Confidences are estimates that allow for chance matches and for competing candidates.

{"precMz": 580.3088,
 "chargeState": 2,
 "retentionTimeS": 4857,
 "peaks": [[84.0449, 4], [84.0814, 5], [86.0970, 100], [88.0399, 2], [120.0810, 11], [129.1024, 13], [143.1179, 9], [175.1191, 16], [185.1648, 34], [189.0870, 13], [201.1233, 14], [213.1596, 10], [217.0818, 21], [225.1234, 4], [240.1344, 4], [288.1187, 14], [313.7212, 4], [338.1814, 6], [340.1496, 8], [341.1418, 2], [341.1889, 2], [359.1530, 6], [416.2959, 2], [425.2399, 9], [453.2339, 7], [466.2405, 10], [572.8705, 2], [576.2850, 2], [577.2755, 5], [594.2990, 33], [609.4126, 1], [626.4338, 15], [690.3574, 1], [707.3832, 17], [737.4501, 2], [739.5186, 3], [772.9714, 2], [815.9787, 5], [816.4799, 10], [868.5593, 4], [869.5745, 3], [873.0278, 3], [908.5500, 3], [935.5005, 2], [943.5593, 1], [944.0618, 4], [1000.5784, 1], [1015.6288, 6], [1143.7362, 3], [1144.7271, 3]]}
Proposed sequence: (pyro)-QIDLIQQYR (very strong)
Modifications: cyclisation to pyroglutamate on the N-terminus
Chemical formula: C52H82N14O16
Explained intensity: 49%
Cleavages seen: 7 of 8
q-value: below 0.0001
From protein: Structural maintenance of chromosomes flexible hinge domain-containing protein 1 (Smchd1, Q6P5D8)
Organism: Mus musculus
Interpreted peaks:
| m/z | ion |
|---|---|
| 84.0449 | a1 |
| 86.0970 | Imm-L/I |
| 88.0399 | Imm-D |
| 175.1191 | y1 |
| 225.1234 | b2 |
| 338.1814 | y2 |
| 340.1496 | b3 |
| 425.2399 | a4 |
| 453.2339 | b4 |
| 466.2405 | y3 |
| 576.2850 | y4-H2O |
| 577.2755 | y4-NH3 |
| 594.2990 | y4 |
| 690.3574 | y5-NH3 |
| 707.3832 | y5 |
| 935.5005 | y7 |
Probably mixed in: VLSEAAISASLEKFEIPLKIR, 4+, precursor 579.34. Ions: b2 213.1596, y3 416.2959, y5 626.4338, y6 739.5186, y7 868.5593, y8 1015.6288

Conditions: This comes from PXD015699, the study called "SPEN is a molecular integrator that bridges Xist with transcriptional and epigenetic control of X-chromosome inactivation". Species: Mus musculus. Conditions of this sample: material: nuclear extract; extract: GFP-trap immunoprecipitate. The peptides come from proteins digested with trypsin. MS instrument: Q Exactive HF-X | fragmentation: HCD.